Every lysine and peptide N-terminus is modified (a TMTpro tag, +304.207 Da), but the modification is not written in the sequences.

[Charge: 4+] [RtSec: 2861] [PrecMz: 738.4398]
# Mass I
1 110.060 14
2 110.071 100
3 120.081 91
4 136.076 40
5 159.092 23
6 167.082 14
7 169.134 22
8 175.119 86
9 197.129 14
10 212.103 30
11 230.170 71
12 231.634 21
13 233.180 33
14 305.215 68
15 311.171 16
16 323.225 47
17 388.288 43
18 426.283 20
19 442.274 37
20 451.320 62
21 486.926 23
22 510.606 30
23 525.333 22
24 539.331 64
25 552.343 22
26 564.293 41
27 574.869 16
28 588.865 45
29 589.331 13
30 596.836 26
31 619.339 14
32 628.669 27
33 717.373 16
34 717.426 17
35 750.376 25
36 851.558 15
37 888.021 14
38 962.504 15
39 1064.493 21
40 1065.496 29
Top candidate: KNPEVPVNFAEFSKK
How sure: probable, 90%
Modifications: only the fixed ones
Calculated mass: 2949.7434 Da
Explained intensity: 29%
Bonds covered: 4 of 14
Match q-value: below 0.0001
Protein: High mobility group protein B3 (HMGB3, O15347)
Organism: Homo sapiens
Observed mass: 2949.730 Da
Residues whose order the peaks leave open: K1-N2, P3-E4, P6-K14
Explained peaks: 120.081: imm. F, 305.215: cleaved tag, 311.171: internal-PVN, 426.283: b2(2+), 451.320: y1, 539.331: b4(2+), 588.865: b5(2+), 851.558: b2, 888.021: y10(2+)

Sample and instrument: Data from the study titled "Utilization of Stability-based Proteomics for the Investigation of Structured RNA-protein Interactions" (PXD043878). The sample was prepared from Homo sapiens. The sample: strain: LNCaP; material: nuclear lysate. Protease: trypsin. Mass spectrometer Orbitrap Exploris 480, fragmentation HCD.